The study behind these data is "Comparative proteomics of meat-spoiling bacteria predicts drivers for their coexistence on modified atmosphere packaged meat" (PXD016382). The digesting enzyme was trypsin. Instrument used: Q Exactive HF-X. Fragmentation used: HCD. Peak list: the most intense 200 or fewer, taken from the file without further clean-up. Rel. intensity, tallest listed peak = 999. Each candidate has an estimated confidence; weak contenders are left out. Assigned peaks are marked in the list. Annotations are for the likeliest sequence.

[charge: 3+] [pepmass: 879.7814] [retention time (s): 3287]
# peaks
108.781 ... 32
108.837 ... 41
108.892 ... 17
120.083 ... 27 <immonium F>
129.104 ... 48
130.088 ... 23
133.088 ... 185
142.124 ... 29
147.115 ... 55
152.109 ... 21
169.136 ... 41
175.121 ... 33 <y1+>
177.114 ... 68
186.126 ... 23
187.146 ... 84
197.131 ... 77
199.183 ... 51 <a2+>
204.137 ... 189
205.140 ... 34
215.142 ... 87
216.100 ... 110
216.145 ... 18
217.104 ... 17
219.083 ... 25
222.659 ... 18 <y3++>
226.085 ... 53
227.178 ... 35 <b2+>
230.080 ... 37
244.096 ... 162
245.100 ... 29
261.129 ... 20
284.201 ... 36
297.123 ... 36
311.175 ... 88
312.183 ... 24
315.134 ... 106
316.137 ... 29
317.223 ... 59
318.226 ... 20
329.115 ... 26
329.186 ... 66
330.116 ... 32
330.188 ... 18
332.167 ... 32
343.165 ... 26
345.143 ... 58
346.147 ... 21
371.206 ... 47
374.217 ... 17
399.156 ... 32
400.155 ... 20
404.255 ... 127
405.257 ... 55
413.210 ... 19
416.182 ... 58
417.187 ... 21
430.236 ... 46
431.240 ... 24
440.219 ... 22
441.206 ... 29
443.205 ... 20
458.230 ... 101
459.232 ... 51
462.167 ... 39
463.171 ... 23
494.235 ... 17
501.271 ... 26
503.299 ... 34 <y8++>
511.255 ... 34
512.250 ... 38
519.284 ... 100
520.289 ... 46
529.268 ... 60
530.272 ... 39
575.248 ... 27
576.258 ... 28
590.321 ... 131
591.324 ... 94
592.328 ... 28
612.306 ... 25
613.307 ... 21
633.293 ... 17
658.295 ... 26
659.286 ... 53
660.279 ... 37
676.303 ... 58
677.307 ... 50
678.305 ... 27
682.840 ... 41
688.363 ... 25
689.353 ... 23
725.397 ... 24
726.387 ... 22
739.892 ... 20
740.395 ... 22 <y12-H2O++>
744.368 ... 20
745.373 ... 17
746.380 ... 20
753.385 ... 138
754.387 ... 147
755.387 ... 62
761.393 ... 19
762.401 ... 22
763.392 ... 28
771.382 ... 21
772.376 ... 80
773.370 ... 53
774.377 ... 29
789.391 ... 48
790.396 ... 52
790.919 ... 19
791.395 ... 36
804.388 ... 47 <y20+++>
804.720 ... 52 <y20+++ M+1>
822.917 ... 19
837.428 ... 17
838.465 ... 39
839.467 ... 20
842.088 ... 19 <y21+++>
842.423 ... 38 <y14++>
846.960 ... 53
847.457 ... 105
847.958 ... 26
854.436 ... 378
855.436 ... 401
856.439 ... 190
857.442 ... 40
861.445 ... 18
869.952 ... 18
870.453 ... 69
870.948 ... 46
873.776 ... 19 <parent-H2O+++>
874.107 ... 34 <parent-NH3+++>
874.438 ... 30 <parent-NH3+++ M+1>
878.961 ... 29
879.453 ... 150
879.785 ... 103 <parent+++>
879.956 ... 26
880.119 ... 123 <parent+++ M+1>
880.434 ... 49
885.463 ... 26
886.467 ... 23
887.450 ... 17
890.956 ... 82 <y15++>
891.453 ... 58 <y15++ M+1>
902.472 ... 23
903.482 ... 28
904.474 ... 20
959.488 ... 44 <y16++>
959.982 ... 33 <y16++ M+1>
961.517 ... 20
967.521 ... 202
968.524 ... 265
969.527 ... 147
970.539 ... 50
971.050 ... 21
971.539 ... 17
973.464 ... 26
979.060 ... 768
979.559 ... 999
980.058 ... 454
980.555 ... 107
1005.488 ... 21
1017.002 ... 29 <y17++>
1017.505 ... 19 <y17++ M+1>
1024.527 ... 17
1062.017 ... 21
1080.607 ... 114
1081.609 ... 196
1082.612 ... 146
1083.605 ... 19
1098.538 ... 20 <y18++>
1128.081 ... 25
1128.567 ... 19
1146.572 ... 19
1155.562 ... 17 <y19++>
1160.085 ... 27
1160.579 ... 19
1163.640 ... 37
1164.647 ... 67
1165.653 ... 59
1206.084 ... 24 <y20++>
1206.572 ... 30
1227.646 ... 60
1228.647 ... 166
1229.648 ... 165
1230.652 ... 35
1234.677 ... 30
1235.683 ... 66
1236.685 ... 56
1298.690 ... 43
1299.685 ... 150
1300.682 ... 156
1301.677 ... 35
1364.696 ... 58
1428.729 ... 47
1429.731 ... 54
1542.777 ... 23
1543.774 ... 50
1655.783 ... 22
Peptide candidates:
1) ILTNYDHPDAFETDLFVSDLRR (confidence 90%)
Modifications: none
Chemical formula: C118H177N31O38
Mass error: +13.4 ppm
Cleavages seen: 11 of 21
Observed mass: 2636.322 Da
Order not fixed by the main ion series: D9-D14, L15-D19, L20-R21
Another precursor seems to contribute: LTNEAM(+15.99)LITYADSLGK [z=2] - 147.115 [y1+], 204.137 [y2+], 215.142 [b2+], 317.223 [y3+], 329.186 [b3+], 404.255 [y4+], 458.230 [b4+], 519.284 [y5+], 529.268 [b5+], 590.321 [y6+], 676.303 [b6+], 753.385 [y7+], 789.391 [b7+], 854.436 [y8+], 902.472 [b8+], 967.521 [y9+], 1080.607 [y10+], 1227.646 [y11+], 1298.690 [y12+]